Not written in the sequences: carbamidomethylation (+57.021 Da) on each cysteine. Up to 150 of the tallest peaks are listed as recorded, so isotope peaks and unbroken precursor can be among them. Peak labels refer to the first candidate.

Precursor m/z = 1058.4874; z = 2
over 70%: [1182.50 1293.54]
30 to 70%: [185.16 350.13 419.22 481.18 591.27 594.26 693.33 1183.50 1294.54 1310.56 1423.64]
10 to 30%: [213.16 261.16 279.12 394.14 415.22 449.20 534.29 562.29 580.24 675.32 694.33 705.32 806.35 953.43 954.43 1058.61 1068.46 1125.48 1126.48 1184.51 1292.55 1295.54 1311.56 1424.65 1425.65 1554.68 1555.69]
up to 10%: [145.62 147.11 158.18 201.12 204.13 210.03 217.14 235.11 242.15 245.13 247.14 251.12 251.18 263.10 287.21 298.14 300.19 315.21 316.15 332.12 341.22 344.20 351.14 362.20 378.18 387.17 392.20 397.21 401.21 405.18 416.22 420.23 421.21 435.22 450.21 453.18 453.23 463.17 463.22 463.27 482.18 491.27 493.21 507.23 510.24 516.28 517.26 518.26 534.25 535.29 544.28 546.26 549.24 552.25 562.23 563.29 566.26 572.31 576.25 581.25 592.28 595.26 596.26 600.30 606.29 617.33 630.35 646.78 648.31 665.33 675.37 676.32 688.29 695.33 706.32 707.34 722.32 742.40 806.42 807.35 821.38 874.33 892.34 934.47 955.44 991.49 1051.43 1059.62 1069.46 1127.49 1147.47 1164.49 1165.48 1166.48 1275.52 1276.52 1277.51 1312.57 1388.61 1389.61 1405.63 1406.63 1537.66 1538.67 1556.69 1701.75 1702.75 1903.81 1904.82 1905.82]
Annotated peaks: 147.11 (y1) | 185.16 (a2) | 201.12 (int IS) | 204.13 (y2) | 213.16 (b2) | 217.14 (int MI-CO) | 235.11 (int DF-CO) | 242.15 (int IQ) | 245.13 (int MI) | 251.12 (int FM-CO) | 261.16 (y3) | 263.10 (int DF) | 279.12 (int FM) | 298.14 (int ISD-H2O) | 300.19 (b3) | 316.15 (int ISD) | 332.12 (int SDF-H2O) | 350.13 (int SDF) | 351.14 (int SDF M+1) | 362.20 (y4) | 392.20 (int FMI) | 394.14 (int DFM) | 397.21 (b4-H2O) | 401.21 (y5-H2O) | 415.22 (b4) | 416.22 (b4 M+1) | 419.22 (y5) | 420.23 (y5 M+1) | 463.22 (int ISDF) | 481.18 (int SDFM) | 482.18 (int SDFM M+1) | 507.23 (int DFMI) | 534.25 (y6) | 534.29 (a5) | 535.29 (a5 M+1) | 544.28 (b5-H2O) | 562.29 (b5) | 563.29 (b5 M+1) | 591.27 (y7) | 592.28 (y7 M+1) | 646.78 (y14-H2O++) | 665.33 (a6) | 675.32 (b6-H2O) | 676.32 (b6-H2O M+1) | 688.29 (y8-NH3) | 693.33 (b6) | 694.33 (b6 M+1) | 695.33 (b6 M+2) | 705.32 (y8) | 706.32 (y8 M+1) | 934.47 (b8) | 953.43 (y10) | 954.43 (y10 M+1) | 955.44 (y10 M+2) | 991.49 (b9) | 1051.43 (y11-NH3) | 1068.46 (y11) | 1069.46 (y11 M+1) | 1125.48 (y12) | 1126.48 (y12 M+1) | 1127.49 (y12 M+2) | 1164.49 (y13-H2O) | 1165.48 (y13-NH3) | 1166.48 (y13-NH3 M+1) | 1182.50 (y13) | 1183.50 (y13 M+1) | 1184.51 (y13 M+2) | 1292.55 (y14-H2O) | 1293.54 (y14-NH3) | 1294.54 (y14-NH3 M+1) | 1295.54 (y14-NH3 M+2) | 1310.56 (y14) | 1311.56 (y14 M+1) | 1312.57 (y14 M+2) | 1405.63 (y15-H2O) | 1406.63 (y15-H2O M+1) | 1423.64 (y15) | 1424.65 (y15 M+1) | 1425.65 (y15 M+2) | 1537.66 (y16-NH3) | 1538.67 (y16-NH3 M+1) | 1554.68 (y16) | 1555.69 (y16 M+1) | 1556.69 (y16 M+2) | 1701.75 (y17) | 1702.75 (y17 M+1) | 1903.81 (y19) | 1904.82 (y19 M+1) | 1905.82 (y19 M+2)
Potential peptides: {"VISDFMIQGGDFTNGDGTGGK": 0.99}
Modifications: none; Formula: C90H138N24O33S; Precursor error: +1.1 ppm; Share of listed intensity explained: 77%; Bonds covered: 18 of 20; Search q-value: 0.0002; Protein match: peptidylprolyl isomerase (PLOB_00037166, A0ABN8S6R6); Protein positions: 79-99; Taxon: Porites lobata; Order not fixed by the main ion series: V1-I2, F12-T13

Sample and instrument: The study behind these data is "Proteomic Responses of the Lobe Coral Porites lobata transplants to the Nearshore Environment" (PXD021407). Sample: Porites lobata. Experimental condition: material: coral fragment; extract: host S9 post-mitochondrial protein fraction, tryptic digest. Proteins were cut into peptides with trypsin. How were the spectra acquired? On Q Exactive, using HCD.